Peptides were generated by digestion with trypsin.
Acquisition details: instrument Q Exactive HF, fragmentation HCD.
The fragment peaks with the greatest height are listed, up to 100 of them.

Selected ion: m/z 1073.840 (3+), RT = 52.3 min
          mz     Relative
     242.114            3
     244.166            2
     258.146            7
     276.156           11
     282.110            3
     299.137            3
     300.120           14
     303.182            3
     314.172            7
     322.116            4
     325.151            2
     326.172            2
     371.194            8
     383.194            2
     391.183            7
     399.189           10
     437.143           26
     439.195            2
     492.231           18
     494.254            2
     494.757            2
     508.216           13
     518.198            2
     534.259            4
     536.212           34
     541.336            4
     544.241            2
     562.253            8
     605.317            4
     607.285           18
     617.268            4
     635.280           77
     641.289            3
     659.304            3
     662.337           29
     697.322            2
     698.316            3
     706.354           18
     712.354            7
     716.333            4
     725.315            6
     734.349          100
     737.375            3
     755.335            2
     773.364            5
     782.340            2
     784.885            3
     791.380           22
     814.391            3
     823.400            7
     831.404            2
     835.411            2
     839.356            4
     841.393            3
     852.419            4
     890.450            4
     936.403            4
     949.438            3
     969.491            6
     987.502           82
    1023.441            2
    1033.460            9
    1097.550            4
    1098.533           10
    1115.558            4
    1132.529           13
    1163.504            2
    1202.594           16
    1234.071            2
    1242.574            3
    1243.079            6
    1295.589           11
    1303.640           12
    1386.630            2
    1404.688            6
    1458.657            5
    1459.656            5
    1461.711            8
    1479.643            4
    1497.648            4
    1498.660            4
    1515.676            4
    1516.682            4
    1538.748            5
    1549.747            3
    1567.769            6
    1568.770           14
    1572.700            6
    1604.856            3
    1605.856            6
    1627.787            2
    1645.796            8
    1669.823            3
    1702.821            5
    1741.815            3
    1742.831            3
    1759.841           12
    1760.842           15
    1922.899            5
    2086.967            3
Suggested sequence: HGEDVVVPSDVYYGGPSGTTSQPVEGLTDEK 0.99
Calculated monoisotopic mass: 3218.4891 Da
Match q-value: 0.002
Precursor neutral mass: 3218.498 Da
Order not shown by the fragments: H1-V7, P8-Y12, P16-S17, E30-K31
Peak annotations: 242.114 -> int GPS, 258.146 -> y2-18, 276.156 -> y2, 282.110 -> int PSD-18, 299.137 -> int GGPS, 300.120 -> int PSD, 314.172 -> int DVV, 326.172 -> int PVE, 383.194 -> int PVEG, 391.183 -> y3, 399.189 -> int VPSD, 492.231 -> y4, 494.254 -> y9^2+, 494.757 -> y9^2+ isotope, 562.253 -> int PSDVY, 605.317 -> y5, 662.337 -> y6, 725.315 -> int PSDVYY, 773.364 -> y7-18, 791.380 -> y7, 814.391 -> y16-18^2+, 823.400 -> y16^2+, 890.450 -> y8, 969.491 -> y9-18, 987.502 -> y9, 1097.550 -> y10-18, 1098.533 -> y10-17, 1115.558 -> y10, 1202.594 -> y11, 1234.071 -> y24-17^2+, 1242.574 -> y24^2+, 1243.079 -> y24^2+ isotope, 1303.640 -> y12, 1404.688 -> y13, 1461.711 -> y14, 1627.787 -> y16-18, 1645.796 -> y16, 1702.821 -> y17, 1741.815 -> y18-18, 1742.831 -> y18-18 isotope, 1759.841 -> y18, 1760.842 -> y18 isotope, 1922.899 -> y19